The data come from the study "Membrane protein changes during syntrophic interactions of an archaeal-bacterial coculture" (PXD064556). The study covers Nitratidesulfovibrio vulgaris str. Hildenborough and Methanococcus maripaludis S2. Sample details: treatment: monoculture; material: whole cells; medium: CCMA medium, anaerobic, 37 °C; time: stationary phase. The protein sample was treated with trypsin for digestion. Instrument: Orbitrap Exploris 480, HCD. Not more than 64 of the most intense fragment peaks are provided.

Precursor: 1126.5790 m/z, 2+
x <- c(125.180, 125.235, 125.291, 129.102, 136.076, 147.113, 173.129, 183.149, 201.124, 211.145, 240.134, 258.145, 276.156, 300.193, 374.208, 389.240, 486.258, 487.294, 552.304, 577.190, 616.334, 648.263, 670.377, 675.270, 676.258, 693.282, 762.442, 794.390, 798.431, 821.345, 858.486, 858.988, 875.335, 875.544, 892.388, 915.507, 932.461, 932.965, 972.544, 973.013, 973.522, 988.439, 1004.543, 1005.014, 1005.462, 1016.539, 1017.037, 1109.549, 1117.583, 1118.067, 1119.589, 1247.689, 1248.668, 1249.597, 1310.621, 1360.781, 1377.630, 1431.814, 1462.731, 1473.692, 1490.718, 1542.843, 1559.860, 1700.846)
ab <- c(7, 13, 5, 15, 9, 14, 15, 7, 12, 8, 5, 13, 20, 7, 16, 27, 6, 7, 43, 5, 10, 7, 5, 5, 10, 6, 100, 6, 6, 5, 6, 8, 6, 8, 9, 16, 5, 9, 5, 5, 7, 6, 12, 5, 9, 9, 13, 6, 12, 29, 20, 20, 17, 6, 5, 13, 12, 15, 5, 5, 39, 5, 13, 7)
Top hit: GYSDNGVQALKDEIPIYLEK (confident)
Chemical formula: C101H158N24O34; Theoretical neutral mass: 2251.1372 Da; Error: +2.8 ppm; Explained intensity: 80%; Species: Methanococcus maripaludis; Neutral mass: 2251.143 Da
Peak assignments: 147.113 y(1), 276.156 y(2), 389.240 y(3), 552.304 y(4), 762.442 y(6), 1119.589 y(9), 1247.689 y(10), 1360.781 y(11), 1431.814 y(12), 1559.860 y(13), 858.486 y(15)++, 915.507 y(16)++, 973.013 y(17)++, 1016.539 y(18)++, 693.282 b(7), 821.345 b(8), 892.388 b(9), 1005.462 b(10), 1377.630 b(13), 1490.718 b(14), 794.390 b(15)++, 1700.846 b(16), 932.461 b(17)++, 129.102 y(1)-H2O, 258.145 y(2)-H2O, 1542.843 y(13)-NH3, 577.190 b(6)-NH3, 675.270 b(7)-H2O, 676.258 b(7)-NH3, 988.439 b(10)-NH3, 1473.692 b(14)-NH3, 1117.583 precursor-H2O++, 1118.067 precursor-NH3++, 183.149 int IP-CO, 211.145 int IP, 374.208 int PIY, 486.258 int LKDE, 487.294 int IPIY, 616.334 int PIYLE, 136.076 Imm-Y, 858.988 y(15)++ 13C, 932.965 b(17)++ 13C, 973.522 y(17)++ 13C, 1017.037 y(18)++ 13C